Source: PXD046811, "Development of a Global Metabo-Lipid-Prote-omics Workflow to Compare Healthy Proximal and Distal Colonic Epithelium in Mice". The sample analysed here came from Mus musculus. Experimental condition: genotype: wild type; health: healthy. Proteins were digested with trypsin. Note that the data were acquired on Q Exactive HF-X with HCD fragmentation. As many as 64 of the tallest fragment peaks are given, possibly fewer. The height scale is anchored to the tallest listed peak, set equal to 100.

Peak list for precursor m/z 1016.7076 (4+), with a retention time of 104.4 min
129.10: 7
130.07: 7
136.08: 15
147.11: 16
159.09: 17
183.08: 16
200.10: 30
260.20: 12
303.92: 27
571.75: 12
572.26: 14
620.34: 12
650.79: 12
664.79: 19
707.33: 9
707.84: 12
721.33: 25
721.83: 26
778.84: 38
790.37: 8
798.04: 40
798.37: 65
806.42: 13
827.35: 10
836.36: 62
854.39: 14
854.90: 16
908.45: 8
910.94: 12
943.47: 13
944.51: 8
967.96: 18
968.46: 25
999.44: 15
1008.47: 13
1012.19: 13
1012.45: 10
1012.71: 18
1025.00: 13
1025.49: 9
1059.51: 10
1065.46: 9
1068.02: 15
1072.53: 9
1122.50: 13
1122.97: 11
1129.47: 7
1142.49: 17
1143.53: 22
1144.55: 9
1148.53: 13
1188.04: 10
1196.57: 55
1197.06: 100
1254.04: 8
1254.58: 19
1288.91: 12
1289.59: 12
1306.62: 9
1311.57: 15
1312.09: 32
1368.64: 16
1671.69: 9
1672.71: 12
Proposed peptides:
1. AQSSC[Carbamidomethyl]HDKLDWLDDPC[Carbamidomethyl]SLN[Deamidated]IESANYAEHWC[Carbamidomethyl]SLLK (prob. 30%)
2. AQSSC[Carbamidomethyl]HDKLDWLDDPC[Carbamidomethyl]SLNIESANYAEHWC[Carbamidomethyl]SLLK isolated at M+1 (prob. 30%)
3. AQSSC[Carbamidomethyl]HDKLDWLDDPC[Carbamidomethyl]SLNIESAN[Deamidated]YAEHWC[Carbamidomethyl]SLLK (prob. 25%)
From protein: Mucin-2 (Muc2, Q80Z19)
Species: Mus musculus
Measured neutral mass: 4062.801 Da
Marked peaks for the first candidate: y1-H2O at 129.10; Y immonium at 136.08; y1 at 147.11; W immonium at 159.09; b2-NH3 at 183.08; b2 at 200.10; y2 at 260.20; b10²⁺ at 571.75; b10²⁺+i at 572.26; y5 at 620.34; b11²⁺ at 664.79; b12²⁺ at 721.33; b12²⁺+i at 721.83; b13²⁺ at 778.84; y20³⁺ at 798.37; y6 at 806.42; b14-H2O²⁺ at 827.35; b14²⁺ at 836.36; y14²⁺ at 854.39; y14²⁺+i at 854.90; y15²⁺ at 910.94; y7 at 943.47; y16²⁺ at 968.46; p-H2O⁴⁺ at 1012.19; p-NH3⁴⁺ at 1012.45; p-NH3⁴⁺+i at 1012.71; y17²⁺ at 1025.00; y18-H2O²⁺ at 1059.51; y8 at 1072.53; b10 at 1142.49; y19²⁺ at 1148.53; y20-H2O²⁺ at 1188.04; y20²⁺ at 1197.06; y21²⁺ at 1254.58; y32³⁺ at 1288.91; y10-NH3 at 1289.59; y10 at 1306.62; y22²⁺ at 1312.09; y23²⁺ at 1368.64; b14 at 1671.69; b14+i at 1672.71